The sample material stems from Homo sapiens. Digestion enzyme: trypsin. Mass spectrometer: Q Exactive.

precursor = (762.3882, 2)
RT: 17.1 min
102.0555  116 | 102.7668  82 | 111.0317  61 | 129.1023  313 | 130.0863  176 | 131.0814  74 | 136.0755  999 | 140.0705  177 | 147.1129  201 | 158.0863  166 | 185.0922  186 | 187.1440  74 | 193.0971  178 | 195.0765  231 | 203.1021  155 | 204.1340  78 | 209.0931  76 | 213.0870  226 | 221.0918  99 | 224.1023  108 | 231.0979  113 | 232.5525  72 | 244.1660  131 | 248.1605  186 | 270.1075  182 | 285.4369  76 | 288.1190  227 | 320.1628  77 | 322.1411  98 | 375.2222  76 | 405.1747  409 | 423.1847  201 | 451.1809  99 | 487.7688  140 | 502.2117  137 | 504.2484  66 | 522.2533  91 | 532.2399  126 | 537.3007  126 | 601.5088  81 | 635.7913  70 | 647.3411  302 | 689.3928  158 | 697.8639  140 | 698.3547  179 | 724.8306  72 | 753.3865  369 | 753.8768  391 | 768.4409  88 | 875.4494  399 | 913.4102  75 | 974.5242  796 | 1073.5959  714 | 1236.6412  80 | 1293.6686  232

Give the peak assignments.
[(147.1129, "y1"), (248.1605, "y2"), (689.3928, "y6"), (875.4494, "y7"), (974.5242, "y8"), (487.7688, "y8^2+"), (1073.5959, "y9"), (537.3007, "y9^2+"), (1236.6412, "y10"), (1293.6686, "y11"), (647.3411, "y11^2+"), (697.8639, "y12^2+"), (231.0979, "b2"), (288.1190, "b3"), (451.1809, "b4"), (129.1023, "y1-H2O"), (130.0863, "y1-NH3"), (213.0870, "b2-H2O"), (270.1075, "b3-H2O"), (532.2399, "b5-H2O"), (102.0555, "a1"), (203.1021, "a2"), (423.1847, "a4"), (753.3865, "prec-H2O^2+"), (753.8768, "prec-NH3^2+"), (185.0922, "int(PS)"), (193.0971, "int(GY-CO)"), (221.0918, "int(GY)"), (320.1628, "int(GYV)"), (322.1411, "int(TGY)"), (136.0755, "imm(Y)")]

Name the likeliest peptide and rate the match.
ETGYVVE[Carbamidomethyl]RPSTTK (90%)